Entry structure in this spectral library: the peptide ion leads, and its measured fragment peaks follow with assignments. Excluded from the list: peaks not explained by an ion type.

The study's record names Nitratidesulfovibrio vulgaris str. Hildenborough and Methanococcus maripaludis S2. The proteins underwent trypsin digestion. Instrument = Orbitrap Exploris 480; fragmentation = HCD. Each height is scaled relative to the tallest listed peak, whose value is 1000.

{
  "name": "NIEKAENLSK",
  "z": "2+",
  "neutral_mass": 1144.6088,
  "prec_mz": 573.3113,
  "Mz": [102.056,129.102,130.087,147.113,200.140,211.108,216.135,228.135,234.145,240.134,258.144,340.149,347.231,357.177,395.227,428.214,450.744,459.748,461.272,516.291,539.282,564.308,564.800,590.314,643.335,661.352,668.327,685.352,782.368,789.448,799.398,895.445,900.481,912.485,918.491],
  "y": [48,294,90,175,1000,25,50,329,217,122,41,29,42,115,62,38,129,133,91,158,55,68,242,130,31,464,36,93,34,415,91,31,149,64,894],
  "label": ["imm E","y1-H2O","y1-NH3","y1","a2","b2-NH3","y2-H2O","b2","y2","EK-H2O internal","EK internal","b3-NH3","y3","b3","y7²⁺","AENL internal","y8-H2O²⁺","y8²⁺","y4","y9²⁺","b5-NH3","prec-H2O²⁺","prec-NH3²⁺","y5","y6-H2O","y6","b6-NH3","b6","b7-NH3","y7","b7","b8-NH3","y8-H2O","b8","y8"]
}
Confidence: very strong